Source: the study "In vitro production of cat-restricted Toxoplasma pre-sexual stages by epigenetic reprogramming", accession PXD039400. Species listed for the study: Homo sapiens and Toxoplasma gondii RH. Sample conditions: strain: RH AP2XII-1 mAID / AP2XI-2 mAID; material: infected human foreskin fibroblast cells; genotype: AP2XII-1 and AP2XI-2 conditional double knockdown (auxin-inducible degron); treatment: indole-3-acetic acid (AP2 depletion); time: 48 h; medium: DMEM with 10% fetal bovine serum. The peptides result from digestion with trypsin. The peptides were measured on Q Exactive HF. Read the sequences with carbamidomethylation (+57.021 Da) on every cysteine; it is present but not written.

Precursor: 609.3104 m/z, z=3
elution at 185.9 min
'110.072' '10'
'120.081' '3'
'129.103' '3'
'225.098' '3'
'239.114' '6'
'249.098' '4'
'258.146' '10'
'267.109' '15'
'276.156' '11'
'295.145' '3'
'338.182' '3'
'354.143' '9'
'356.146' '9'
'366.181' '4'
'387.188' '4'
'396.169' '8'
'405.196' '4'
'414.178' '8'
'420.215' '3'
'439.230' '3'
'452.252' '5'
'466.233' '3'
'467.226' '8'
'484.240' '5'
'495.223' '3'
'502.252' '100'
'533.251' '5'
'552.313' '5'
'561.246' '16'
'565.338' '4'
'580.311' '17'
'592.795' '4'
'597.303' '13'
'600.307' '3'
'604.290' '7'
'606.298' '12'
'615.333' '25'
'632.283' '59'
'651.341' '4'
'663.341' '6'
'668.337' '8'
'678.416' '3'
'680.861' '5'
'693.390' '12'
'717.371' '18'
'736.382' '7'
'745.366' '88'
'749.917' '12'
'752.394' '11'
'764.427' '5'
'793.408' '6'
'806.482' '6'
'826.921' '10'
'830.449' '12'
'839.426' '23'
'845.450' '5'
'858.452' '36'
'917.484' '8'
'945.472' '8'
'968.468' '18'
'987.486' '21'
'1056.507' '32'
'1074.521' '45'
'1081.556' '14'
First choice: HEFFALLESHIPEEK
ID confidence: very strong
Not ruled out: none
Modifications: none; Residues whose order the peaks leave open: H1-E2, E14-K15
Annotation:
imm(H)	110.072
imm(F)	120.081
y1-H2O+	129.103
int(SH)	225.098
a2+	239.114
b2-H2O+	249.098
y2-H2O+	258.146
b2+	267.109
y2+	276.156
int(FF)	295.145
int(SHI)	338.182
int(ESH)	354.143
int(PEE)	356.146
int(FFA)	366.181
y3-H2O+	387.188
b3-H2O+	396.169
y3+	405.196
b3+	414.178
y7++	420.215
int(LESH)	467.226
y4-H2O+	484.240
int(EFFA)	495.223
y4+	502.252
a4+	533.251
b4+	561.246
a5+	604.290
b10++	606.298
y5+	615.333
b5+	632.283
a6+	717.371
b6+	745.366
y6+	752.394
y7+	839.426
b7+	858.452
y8+	968.468
b8+	987.486
b9-H2O+	1056.507
b9+	1074.521
y9+	1081.556